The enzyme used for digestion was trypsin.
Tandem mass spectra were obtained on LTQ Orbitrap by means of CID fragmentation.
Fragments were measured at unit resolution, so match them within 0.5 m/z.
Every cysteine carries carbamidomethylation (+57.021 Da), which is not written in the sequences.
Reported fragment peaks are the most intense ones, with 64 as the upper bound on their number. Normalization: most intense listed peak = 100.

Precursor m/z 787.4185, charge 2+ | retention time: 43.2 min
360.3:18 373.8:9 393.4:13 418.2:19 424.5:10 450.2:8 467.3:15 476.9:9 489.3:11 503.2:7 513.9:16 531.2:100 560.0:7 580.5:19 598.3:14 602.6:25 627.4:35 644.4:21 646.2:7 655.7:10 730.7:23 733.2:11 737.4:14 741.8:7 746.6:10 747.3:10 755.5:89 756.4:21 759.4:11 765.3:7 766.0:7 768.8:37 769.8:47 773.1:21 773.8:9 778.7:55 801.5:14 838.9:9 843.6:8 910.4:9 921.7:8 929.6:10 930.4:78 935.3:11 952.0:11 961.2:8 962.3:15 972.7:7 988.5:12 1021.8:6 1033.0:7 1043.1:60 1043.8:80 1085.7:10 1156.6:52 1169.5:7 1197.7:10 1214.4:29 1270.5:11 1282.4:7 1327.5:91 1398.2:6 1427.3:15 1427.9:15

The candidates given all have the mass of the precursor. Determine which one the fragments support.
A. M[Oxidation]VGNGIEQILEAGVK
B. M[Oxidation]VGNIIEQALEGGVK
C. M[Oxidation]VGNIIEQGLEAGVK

(B)
A count of matched b and y ions gives 8 for A, 18 for B and 14 for C.

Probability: 99%
Labelled peaks: 360.3 y4, 418.2 b4, 489.3 y5, 503.2 a5, 531.2 b5, 627.4 b6-NH3, 644.4 b6, 778.7 parent-H2O^2, 801.5 y8, 930.4 y9, 1043.8 y10, 1085.7 b10, 1156.6 y11, 1214.4 b11, 1270.5 y12, 1327.5 y13